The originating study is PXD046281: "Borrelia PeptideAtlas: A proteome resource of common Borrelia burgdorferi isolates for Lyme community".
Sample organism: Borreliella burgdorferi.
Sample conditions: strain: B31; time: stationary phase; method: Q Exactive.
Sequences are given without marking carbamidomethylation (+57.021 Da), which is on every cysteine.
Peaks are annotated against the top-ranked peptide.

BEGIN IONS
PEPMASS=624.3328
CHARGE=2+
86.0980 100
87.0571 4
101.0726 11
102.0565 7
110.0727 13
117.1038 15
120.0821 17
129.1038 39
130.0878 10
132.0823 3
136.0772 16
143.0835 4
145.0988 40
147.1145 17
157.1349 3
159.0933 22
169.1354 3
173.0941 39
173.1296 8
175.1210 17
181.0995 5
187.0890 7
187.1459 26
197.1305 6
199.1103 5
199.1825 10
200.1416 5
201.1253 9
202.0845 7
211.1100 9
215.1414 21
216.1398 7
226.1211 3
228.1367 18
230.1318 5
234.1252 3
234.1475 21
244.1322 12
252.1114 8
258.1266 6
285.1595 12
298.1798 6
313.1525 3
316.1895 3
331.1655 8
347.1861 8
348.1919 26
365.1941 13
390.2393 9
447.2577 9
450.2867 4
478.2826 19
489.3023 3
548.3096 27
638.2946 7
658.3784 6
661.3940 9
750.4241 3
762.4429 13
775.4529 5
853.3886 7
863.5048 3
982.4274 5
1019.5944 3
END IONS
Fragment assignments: 86.10: imm. L/I, 87.06: imm. N, 129.10: y1-H2O, 130.09: y1-NH3, 147.11: y1, 159.09: imm. W, 181.10: b2-H2O, 199.11: b2, 216.14: y2-H2O, 234.15: y2, 548.31: y5, 661.39: y6
Candidate sequences:
- PTSVW(ox)LNLSSK	98%
Modified residues: oxidation on W5
Calculated mass: 1246.6558 Da
Observed mass: 1246.651 Da
Stretches of unproven order: P1-T2, S3-W5, N7-S9